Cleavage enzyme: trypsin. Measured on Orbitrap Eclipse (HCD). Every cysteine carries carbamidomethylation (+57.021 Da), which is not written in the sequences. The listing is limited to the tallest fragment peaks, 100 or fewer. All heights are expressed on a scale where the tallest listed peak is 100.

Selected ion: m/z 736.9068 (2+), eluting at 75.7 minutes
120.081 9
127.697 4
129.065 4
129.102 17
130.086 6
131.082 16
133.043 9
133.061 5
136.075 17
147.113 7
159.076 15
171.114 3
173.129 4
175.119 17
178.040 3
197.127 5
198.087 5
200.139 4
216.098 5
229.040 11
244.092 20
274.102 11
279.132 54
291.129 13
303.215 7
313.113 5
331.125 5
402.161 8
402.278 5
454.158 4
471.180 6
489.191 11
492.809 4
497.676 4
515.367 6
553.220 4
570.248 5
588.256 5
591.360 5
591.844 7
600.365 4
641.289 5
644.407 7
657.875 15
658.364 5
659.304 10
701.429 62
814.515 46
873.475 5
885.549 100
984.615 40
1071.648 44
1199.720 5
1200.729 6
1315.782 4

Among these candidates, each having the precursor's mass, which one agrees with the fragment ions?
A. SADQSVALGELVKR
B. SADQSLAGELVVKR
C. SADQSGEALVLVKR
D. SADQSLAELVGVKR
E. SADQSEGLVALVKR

Candidate A.

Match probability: 99%
Annotation:
175.119,y1+
303.215,y2+
402.278,y3+
515.367,y4+
644.407,y5+
701.429,y6+
814.515,y7+
885.549,y8+
984.615,y9+
492.809,y9++
1071.648,y10+
1199.720,y11+
600.365,y11++
657.875,y12++
159.076,b2+
274.102,b3+
402.161,b4+
489.191,b5+
588.256,b6+
659.304,b7+
591.360,y11-H2O++
591.844,y11-NH3++
471.180,b5-H2O+
570.248,b6-H2O+
641.289,b7-H2O+
131.082,a2+
171.114,int(VA)
198.087,int(QS-H2O)
216.098,int(QS)
244.092,int(DQ)
313.113,int(DQS-H2O)
331.125,int(DQS)
1200.729,y11+ iso1